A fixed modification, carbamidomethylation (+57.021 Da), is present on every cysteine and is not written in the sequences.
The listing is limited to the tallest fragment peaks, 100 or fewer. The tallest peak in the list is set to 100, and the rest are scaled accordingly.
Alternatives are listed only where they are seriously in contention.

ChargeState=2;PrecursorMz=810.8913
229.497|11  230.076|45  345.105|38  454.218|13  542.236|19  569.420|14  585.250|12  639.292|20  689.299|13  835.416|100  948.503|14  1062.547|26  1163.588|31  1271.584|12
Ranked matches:
1) NDDITNLPVNACFK (confidence 99%)
Elemental formula: C69H109N19O24S; Backbone bonds with an ion: 8 of 13; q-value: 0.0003; Neutral mass: 1619.768 Da; Order not fixed by the main ion series: N1-D2, P8-V9, N10-A11, C12-K14
Peak identities:
- b2, 230.08
- b3, 345.11
- y3, 454.22
- y5, 639.29
- y7, 835.42
- y8, 948.50
- y9, 1062.55
- y10, 1163.59

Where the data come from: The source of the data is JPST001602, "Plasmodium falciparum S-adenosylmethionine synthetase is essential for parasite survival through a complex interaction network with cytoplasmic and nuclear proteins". Sample conditions: organism: Plasmodium falciparum; strain: NF54; extract: streptavidin pull-down of biotinylated proteins; method: nanoLC-MS/MS Orbitrap Exploris 480 DDA positive mode. The peptides result from digestion with trypsin. Fragmentation method: HCD.